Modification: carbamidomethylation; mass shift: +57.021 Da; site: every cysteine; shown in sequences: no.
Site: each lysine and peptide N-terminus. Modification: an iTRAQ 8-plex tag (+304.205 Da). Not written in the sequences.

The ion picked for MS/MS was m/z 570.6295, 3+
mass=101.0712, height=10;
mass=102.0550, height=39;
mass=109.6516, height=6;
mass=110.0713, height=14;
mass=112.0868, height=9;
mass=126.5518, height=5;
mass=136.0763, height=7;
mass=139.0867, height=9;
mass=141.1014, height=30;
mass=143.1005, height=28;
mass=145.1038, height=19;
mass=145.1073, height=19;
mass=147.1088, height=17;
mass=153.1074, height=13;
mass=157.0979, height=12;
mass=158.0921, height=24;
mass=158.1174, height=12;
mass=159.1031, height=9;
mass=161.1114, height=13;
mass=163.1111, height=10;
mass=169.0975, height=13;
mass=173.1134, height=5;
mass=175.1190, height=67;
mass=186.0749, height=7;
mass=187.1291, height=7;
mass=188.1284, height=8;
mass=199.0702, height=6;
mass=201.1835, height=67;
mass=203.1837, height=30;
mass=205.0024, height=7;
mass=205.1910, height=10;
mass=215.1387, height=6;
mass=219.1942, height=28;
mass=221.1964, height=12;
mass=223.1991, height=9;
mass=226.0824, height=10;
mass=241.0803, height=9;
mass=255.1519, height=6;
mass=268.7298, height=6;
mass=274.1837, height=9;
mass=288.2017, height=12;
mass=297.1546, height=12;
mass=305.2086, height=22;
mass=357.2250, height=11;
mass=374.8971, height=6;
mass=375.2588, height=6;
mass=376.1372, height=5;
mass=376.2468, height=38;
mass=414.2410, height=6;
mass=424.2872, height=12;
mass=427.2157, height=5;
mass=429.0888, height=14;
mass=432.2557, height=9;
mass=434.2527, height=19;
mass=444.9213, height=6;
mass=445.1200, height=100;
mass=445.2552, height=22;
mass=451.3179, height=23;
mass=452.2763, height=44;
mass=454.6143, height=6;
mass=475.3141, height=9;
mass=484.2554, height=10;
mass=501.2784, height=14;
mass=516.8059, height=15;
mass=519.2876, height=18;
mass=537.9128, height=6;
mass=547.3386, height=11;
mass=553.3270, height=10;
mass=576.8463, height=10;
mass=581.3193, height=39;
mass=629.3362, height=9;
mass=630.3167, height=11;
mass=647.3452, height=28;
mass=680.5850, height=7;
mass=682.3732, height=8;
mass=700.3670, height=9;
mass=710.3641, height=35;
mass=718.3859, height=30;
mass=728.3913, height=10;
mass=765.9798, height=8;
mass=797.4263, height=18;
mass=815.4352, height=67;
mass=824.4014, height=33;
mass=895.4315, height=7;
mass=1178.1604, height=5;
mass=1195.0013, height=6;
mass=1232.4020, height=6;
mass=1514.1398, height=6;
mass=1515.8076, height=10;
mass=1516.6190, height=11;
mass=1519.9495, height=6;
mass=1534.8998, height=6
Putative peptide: FEENAPAQSTGVR - 0.99
Modified residues: only the fixed ones
Error: -1.2 ppm
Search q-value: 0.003
Source protein: F-actin monooxygenase (Mical3, A0A8I6A4K7)
Observed mass: 1708.867 Da
Fragment assignments: y1 = 175.1190, y2 = 274.1837, y4 = 432.2557, y5 = 519.2876, y6 = 647.3452, y7 = 718.3859, y8 = 815.4352, b1 = 452.2763, b2 = 581.3193, b3 = 710.3641, b4 = 824.4014, b5 = 895.4315, y1-17 = 158.0921, y4-18 = 414.2410, y5-18 = 501.2784, y6-18 = 629.3362, y6-17 = 630.3167, y7-18 = 700.3670, y8-18 = 797.4263, a1 = 424.2872, a2 = 553.3270, a3 = 682.3732, internal PAQ = 297.1546, immonium Q = 101.0712, immonium E = 102.0550, immonium R-17 = 112.0868, intact tag = 305.2086

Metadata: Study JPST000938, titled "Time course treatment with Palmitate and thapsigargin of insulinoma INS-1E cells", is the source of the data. The specimen is from Rattus rattus. Sample conditions: material: INS-1E insulinoma cells; strain: INS-1E. Enzymatic digestion was performed using trypsin. The instrument was LTQ Orbitrap Velos, and the fragmentation method was HCD.